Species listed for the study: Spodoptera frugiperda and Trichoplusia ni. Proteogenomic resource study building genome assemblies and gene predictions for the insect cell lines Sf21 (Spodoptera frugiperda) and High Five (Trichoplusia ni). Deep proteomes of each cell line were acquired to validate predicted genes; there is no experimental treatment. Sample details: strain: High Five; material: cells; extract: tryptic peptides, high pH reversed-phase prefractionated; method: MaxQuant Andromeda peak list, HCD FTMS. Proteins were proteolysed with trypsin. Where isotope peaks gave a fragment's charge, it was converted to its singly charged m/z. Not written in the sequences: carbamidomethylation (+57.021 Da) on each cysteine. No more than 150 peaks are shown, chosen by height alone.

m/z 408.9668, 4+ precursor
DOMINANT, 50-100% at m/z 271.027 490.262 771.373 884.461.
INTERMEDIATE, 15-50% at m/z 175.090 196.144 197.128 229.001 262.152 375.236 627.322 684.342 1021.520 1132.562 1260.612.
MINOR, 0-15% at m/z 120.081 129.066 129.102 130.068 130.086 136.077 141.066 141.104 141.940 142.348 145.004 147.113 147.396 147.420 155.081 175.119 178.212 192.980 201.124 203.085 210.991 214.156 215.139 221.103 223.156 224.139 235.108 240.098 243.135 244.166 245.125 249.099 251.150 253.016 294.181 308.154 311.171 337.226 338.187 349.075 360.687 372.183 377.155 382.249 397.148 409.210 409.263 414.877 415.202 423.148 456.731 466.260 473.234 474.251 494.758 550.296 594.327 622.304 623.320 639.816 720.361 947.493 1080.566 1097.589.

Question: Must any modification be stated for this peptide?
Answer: No modifications to list.

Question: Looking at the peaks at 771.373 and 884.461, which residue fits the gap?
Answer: The residue matching the gap of 113.088 is leucine or isoleucine (L/I), residue mass 113.084.

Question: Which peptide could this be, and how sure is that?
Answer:
  QLIEQHLSGHDLSR - 99%

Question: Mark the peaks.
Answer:
mz,ion
175.119,y1
201.124,int LS
214.156,a2
215.139,int IE-CO
223.156,int HL-CO
224.139,b2-H2O
243.135,int IE
245.125,y2-NH3
251.150,int HL
262.152,y2
337.226,b3-H2O
375.236,y3
397.148,int SGHD
473.234,y4-NH3
490.262,y4
594.327,b5-H2O
627.322,y5
639.816,y11++
684.342,y6
771.373,y7
884.461,y8
1021.520,y9
1260.612,y11-H2O

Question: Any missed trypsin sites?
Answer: No.

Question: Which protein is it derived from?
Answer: RNA cytidine acetyltransferase (LOC113500035, A0A7E5W744, Trichoplusia ni), residues 771 to 784.

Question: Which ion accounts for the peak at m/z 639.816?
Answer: The peak at m/z 639.816 is assigned to y11++, which represents the last 11 residues (EQHLSGHDLSR), charge 2+.

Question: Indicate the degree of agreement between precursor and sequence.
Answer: theoretical_mz=408.9668; error=+0.1 ppm.